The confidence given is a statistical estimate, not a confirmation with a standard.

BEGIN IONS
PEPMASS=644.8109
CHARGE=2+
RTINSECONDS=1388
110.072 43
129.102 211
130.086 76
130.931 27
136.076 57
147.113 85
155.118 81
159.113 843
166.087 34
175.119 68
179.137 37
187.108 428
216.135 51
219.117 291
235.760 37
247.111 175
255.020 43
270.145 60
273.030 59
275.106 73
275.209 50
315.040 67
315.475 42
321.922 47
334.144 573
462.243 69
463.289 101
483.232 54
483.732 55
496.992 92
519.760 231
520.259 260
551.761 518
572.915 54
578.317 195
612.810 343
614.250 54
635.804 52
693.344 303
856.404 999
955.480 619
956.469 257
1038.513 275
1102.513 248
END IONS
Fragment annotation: y7 856.404 | a2 159.113 | y8 955.480 | b3 334.144 | y9++ 551.761 | b2 187.108 | prec-CH4SO++ 612.810 | y6 693.344 | int VM[Oxidation]-CO 219.117 | y9-CH4SO 1038.513 | y9-CH4SO++ 13C 520.259 | y9 1102.513 | y9-CH4SO++ 519.760 | y1-H2O 129.102 | y5 578.317 | int VM[Oxidation] 247.111 | y4 463.289 | y1 147.113 | y1-NH3 130.086 | b3-CH4SO 270.145 | Imm-Y 136.076 | prec-H2O++ 635.804 | int SK 216.135 | y2 275.209
Call: SVM[Oxidation]VYDDTSKK
Confidence in the match: 99%
Modified residues: oxidation on M3; Chemical formula: C54H89N13O21S; Error: +4.3 ppm; Share of listed intensity explained: 84%; Bond coverage: 8 of 10; Protein match: Ena/VASP-like protein (EVL, Q9UI08); Position in protein: 12-22; Neutral mass: 1287.607 Da; Residues the ladder does not order: S1-V2, T8-S9

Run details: Sample from Homo sapiens. Fragment ions were generated by HCD.